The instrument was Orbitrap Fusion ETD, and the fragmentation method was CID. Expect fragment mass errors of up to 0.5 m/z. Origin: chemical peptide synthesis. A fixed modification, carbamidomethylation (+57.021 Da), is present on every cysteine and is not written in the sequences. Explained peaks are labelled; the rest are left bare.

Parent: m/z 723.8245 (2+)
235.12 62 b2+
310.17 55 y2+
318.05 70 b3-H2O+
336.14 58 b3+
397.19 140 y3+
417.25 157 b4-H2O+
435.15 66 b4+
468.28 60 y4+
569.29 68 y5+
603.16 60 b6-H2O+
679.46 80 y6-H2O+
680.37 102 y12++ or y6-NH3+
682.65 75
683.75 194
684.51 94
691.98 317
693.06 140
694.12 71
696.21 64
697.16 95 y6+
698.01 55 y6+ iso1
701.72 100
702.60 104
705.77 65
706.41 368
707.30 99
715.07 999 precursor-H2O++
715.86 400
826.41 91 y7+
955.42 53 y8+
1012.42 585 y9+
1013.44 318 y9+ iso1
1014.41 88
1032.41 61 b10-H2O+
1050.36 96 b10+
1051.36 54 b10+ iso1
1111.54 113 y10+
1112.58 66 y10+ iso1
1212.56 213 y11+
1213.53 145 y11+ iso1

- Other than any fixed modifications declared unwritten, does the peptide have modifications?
  Yep: oxidation on M2.

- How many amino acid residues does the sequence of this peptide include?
  13 amino acid residues.

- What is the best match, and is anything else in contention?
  {"SM(+15.99)TVGEEQTASYK": "firm, 99%"}

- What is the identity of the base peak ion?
  The signal at m/z 715.07 corresponds to precursor-H2O++, namely the whole peptide after loss of water.

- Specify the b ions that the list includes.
  b2, b3, b4 and b10.